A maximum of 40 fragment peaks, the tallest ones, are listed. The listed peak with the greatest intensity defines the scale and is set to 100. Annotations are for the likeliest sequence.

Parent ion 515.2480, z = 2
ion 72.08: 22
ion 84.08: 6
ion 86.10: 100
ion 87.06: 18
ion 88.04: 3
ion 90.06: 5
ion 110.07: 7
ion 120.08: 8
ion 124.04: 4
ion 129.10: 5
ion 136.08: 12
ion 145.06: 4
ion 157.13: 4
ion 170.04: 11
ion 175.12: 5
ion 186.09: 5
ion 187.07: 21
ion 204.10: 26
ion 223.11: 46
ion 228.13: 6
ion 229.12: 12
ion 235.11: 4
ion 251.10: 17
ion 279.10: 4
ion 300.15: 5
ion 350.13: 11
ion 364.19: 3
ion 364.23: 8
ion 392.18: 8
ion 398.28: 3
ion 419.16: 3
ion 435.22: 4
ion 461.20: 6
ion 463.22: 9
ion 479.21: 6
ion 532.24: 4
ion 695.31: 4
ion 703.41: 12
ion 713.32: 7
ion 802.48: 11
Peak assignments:
* 90.06 = y1
* 204.10 = y2
* 251.10 = b2
* 364.19 = b3
* 479.21 = b4
* 713.32 = b6
* 186.09 = y2-H2O
* 187.07 = y2-NH3
* 300.15 = y3-NH3
* 461.20 = b4-H2O
* 695.31 = b6-H2O
* 223.11 = a2
* 228.13 = int. IN
* 229.12 = int. LD
* 235.11 = int. YA
* 279.10 = int. DY
* 350.13 = int. DYA
* 392.18 = int. YLD
* 463.22 = int. LDYA
* 86.10 = L/I immonium
* 87.06 = N immonium
* 88.04 = D immonium
* 136.08 = Y immonium
Hits:
1) SYLDYAINA: 50%
2) SYIDYAINA: 50%
The I/L forms fit the peaks equally well.
Measured neutral mass: 1028.481 Da

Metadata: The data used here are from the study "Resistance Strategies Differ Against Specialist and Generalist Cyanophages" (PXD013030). Sample conditions: organism: Synechococcus; treatment: cyanophage infection. Enzymatic digestion was performed using trypsin. Instrument used: Q Exactive. Fragmentation used: HCD.